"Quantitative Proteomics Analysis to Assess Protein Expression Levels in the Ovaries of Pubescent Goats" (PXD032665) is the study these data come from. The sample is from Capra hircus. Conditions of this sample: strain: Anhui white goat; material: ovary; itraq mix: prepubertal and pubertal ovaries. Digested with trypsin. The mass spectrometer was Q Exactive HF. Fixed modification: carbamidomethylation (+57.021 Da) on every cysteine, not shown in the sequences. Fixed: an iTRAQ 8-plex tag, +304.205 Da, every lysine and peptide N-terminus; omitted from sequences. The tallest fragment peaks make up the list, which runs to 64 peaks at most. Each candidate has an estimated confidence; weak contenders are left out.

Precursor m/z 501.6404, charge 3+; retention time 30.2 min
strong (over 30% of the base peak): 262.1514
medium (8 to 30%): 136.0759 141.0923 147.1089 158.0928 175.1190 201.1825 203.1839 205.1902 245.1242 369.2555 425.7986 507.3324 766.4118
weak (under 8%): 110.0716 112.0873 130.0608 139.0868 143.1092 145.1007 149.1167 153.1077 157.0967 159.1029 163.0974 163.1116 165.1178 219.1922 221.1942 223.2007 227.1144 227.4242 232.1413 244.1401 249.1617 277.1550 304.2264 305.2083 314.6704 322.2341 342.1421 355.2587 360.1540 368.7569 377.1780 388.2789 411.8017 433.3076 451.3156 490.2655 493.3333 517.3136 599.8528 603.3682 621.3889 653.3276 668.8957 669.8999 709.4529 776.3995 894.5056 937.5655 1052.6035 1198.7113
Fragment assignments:
y1+ 175.1190
y2+ 262.1514
y3+ 377.1780
y4+ 490.2655
y5+ 653.3276
y6+ 766.4118
b1++ 369.2555
b2++ 425.7986
b3++ 507.3324
b5++ 621.3889
y1-NH3+ 158.0928
y2-H2O+ 244.1401
y2-NH3+ 245.1242
y3-NH3+ 360.1540
internal LY-CO 249.1617
internal LY 277.1550
immonium R-NH3 112.0873
immonium Y 136.0759
Peptide call: KLYIDSR
Estimated confidence: 99%
Alternatives: n/a
Modifications: only the fixed ones; Calculated mass: 1501.9078 Da; Backbone bonds with an ion: 6 of 6; Organism: Capra hircus